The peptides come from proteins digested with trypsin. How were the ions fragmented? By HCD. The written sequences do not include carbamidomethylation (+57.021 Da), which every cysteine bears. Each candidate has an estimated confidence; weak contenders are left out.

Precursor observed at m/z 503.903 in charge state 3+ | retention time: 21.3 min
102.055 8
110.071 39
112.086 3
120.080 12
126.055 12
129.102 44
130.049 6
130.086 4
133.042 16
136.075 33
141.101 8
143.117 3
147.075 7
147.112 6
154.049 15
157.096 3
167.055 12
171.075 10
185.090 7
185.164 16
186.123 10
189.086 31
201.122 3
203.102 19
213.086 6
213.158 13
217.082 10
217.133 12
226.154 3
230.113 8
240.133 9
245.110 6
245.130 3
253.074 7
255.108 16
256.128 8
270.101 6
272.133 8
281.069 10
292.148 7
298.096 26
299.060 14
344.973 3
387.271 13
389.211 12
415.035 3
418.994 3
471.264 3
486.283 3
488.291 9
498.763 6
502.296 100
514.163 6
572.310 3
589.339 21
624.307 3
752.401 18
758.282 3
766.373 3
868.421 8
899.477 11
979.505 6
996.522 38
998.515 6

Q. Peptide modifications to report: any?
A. No modification to report.

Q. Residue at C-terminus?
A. Lysine (K)

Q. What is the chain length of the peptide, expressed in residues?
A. 12 residues long.

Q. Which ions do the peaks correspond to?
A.
  129.102 y1-H2O
  110.071 immonium H
  996.522 y8
  136.075 immonium Y
  189.086 a2
  589.339 y5
  752.401 y6
  133.042 immonium C(cam)
  120.080 immonium F
  899.477 y7
  217.082 b2
  488.291 y4
  102.055 immonium E
  979.505 y8-NH3
  147.112 y1
  498.763 y8(2+)
  514.163 b4
  130.086 y1-NH3
  471.264 y4-NH3
  758.282 b6
  112.086 immonium R-NH3
  572.310 y5-NH3

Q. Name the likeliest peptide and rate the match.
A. SECHPFYTGRQK
Posterior probability: 99%

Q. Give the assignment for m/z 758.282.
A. m/z 758.282 = b6; the first 6 residues (SECHPF), charge 1+.

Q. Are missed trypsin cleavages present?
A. 1, C-terminal to R10.